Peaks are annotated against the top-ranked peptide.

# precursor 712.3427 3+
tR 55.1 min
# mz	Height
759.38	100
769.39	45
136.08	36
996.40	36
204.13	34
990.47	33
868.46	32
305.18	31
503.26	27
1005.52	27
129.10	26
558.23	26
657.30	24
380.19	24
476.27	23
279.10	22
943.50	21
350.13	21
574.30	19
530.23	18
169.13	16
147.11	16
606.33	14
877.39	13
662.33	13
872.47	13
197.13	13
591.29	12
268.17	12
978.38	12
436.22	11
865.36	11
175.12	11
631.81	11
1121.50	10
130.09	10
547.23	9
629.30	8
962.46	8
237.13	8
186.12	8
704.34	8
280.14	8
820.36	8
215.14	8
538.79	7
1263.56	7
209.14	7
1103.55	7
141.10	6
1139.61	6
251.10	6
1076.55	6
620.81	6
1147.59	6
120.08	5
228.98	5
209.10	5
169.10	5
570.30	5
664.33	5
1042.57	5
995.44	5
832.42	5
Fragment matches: y1+ at 175.12, y4+ at 476.27, y5+ at 591.29, y6+ at 662.33, y7+ at 759.38, y7++ at 380.19, y8+ at 872.47, y9+ at 943.50, y10+ at 1042.57, y11+ at 1139.61, b3+ at 350.13, b7+ at 865.36, b8+ at 996.40, b9++ at 547.23, b11+ at 1263.56, b8-H2O+ at 978.38, int PVA at 268.17, immonium Y at 136.08
Ranked matches:
* EGYKEEEMPVALPADGMIR	near certain
PTMs: none
Calculated monoisotopic mass: 2134.0075 Da
Error: -0.6 ppm
Backbone bonds with an ion: 11 of 18
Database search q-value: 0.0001
Residues whose order the peaks leave open: E1-Y3, K4-E7, G16-I18

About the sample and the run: Protease for the digest: trypsin. MS instrument: Orbitrap Exploris 480 | fragmentation: HCD.